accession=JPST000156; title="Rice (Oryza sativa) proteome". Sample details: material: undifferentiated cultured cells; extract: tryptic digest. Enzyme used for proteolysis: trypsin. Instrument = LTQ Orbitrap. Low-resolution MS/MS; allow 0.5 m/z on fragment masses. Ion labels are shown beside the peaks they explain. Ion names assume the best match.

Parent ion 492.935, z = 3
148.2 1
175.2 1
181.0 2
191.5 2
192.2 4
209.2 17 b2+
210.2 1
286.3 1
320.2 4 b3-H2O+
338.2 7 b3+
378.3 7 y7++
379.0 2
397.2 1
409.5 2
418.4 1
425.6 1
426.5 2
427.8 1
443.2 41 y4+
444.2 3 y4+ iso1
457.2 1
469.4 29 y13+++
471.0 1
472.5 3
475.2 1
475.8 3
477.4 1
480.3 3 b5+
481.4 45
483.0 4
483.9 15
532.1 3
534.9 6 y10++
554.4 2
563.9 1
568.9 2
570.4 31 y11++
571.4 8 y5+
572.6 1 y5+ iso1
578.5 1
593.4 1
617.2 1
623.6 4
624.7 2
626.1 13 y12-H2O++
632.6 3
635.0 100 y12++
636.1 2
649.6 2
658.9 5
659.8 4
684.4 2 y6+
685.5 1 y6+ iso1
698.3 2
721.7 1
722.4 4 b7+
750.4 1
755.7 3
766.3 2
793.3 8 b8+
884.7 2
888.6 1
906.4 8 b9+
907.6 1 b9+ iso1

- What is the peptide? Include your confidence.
  1. AHEAALEALKPGNR (prob. 99%)

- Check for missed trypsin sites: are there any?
  Missed cleavages: none.